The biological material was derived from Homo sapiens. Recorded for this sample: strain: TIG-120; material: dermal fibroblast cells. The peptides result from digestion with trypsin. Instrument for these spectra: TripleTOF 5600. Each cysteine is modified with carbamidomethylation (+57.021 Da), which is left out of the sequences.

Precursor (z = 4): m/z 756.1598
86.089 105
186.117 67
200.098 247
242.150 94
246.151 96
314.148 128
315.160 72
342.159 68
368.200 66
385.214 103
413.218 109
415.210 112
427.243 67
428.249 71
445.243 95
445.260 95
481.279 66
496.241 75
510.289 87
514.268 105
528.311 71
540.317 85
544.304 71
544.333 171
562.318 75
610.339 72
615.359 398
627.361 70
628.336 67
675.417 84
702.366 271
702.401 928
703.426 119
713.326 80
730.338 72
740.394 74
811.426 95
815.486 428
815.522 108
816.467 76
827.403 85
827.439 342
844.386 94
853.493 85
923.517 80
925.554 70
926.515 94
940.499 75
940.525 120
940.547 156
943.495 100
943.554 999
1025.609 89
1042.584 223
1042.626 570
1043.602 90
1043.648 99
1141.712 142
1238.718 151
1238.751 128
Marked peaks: 445.260 -> y4, 544.333 -> y5 +V, 615.359 -> y6 +A, 702.401 -> y7 +S, 815.486 -> y8 +L, 943.554 -> y9 +Q, 1042.584 -> y10 +V, 1238.718 -> y12 +PV, 314.148 -> b3 +AQN, 413.218 -> b4 +V, 514.268 -> b5 +T, 627.361 -> b6 +L, 827.439 -> b8 +EA, 940.499 -> b9 +I, 427.243 -> y4-H2O, 926.515 -> y9-NH3
Candidate: AQNVTLEAILQNATSDNPVVQLSAVQAAR
Confidence in the match: fairly high, 90%
Not ruled out: none in contention
Mods: none; Theoretical neutral mass: 3020.5891 Da; Precursor mass error: +6.9 ppm; Bond coverage: 14 of 28; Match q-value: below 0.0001; Protein match: Importin subunit alpha-4 (KPNA3, O00505); Residues: 68-96; Organism: Homo sapiens; Neutral mass: 3020.610 Da; Order taken from the database: A1-N3, E7-A8, L10-N17, P18-V19, Q26-R29